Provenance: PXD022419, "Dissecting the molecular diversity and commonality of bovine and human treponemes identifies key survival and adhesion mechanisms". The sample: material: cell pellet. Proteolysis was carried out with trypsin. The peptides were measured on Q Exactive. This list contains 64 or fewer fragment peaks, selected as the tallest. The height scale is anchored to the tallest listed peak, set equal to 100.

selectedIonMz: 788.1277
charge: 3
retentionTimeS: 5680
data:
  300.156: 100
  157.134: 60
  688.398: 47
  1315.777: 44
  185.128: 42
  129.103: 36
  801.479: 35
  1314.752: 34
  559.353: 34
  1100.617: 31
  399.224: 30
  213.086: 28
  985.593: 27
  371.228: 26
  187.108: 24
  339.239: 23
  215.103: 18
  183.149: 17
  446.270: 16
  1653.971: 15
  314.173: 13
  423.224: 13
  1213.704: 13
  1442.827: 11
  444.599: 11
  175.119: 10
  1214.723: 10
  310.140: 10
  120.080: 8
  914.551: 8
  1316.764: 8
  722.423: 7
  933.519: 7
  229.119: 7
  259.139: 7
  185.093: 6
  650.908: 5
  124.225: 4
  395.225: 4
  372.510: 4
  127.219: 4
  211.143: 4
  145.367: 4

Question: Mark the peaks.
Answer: y1 (175.119), y4 (446.270), y5 (559.353), y6 (688.398), y7 (801.479), y8 (914.551), y9 (985.593), y10 (1100.617), y11 (1213.704), y12 (1314.752), y13 (1442.827), b2 (185.128), b3 (300.156), b4 (399.224), y2-NH3 (259.139), a2 (157.134), a4 (371.228), internal PL-CO (183.149), internal DV-CO (187.108), internal PL (211.143), internal PD (213.086), internal DV (215.103), internal ID (229.119), internal PDP (310.140), internal PLK (339.239), internal PDPL (423.224)

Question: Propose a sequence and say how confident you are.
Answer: AIDVVPDPLKTLDALIELGITR [very high, 99%]

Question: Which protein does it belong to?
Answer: PF03932 family protein CutC (cutC, A0A0B7GXN4, Treponema phagedenis), residues 125 to 146.

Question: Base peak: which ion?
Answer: m/z: 300.156 | Ion: b3 | Description: the first 3 residues (AID), charge 1+